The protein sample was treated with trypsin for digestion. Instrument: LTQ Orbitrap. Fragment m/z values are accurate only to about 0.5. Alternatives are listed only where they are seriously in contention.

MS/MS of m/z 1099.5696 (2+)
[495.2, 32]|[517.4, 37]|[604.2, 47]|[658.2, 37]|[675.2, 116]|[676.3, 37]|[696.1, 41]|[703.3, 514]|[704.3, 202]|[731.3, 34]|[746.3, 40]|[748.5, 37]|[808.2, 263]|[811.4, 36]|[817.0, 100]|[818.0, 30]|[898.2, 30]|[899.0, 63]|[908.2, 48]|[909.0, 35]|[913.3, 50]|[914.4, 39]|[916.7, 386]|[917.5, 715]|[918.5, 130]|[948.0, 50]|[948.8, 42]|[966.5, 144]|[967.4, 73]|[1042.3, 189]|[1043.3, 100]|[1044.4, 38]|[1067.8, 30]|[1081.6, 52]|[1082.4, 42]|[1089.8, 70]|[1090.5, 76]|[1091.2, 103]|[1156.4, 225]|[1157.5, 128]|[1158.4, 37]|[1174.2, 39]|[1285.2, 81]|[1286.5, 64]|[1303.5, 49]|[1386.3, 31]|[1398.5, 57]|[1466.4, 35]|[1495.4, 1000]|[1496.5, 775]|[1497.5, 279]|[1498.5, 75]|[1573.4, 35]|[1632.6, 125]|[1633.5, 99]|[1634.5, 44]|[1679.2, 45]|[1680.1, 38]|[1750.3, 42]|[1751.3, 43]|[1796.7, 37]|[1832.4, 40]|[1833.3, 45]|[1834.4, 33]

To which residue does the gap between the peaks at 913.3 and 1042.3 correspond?
The gap amounts to 129.0; the matching residue is glutamate (E) at residue mass 129.0.

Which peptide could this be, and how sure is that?
FGVVYHPIEPLSLYASYSR
Confidence: confident, 99%

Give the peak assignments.
746.3: y6
1156.4: y10
1285.2: y11
1398.5: y12
1495.4: y13
1632.6: y14
817.0: y14^2
898.2: y15^2
948.0: y16^2
703.3: b6
913.3: b8
1042.3: b9
675.2: a6
1090.5: precursor-H2O^2
1091.2: precursor-NH3^2
704.3: b6 13C
1043.3: b9 13C
1157.5: y10 13C
1496.5: y13 13C
1633.5: y14 13C

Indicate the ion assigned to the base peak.
m/z 1495.4: y13, the last 13 residues (PIEPLSLYASYSR), charge 1+.

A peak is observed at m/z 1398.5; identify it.
m/z 1398.5 represents y12, namely the last 12 residues (IEPLSLYASYSR), charge 1+.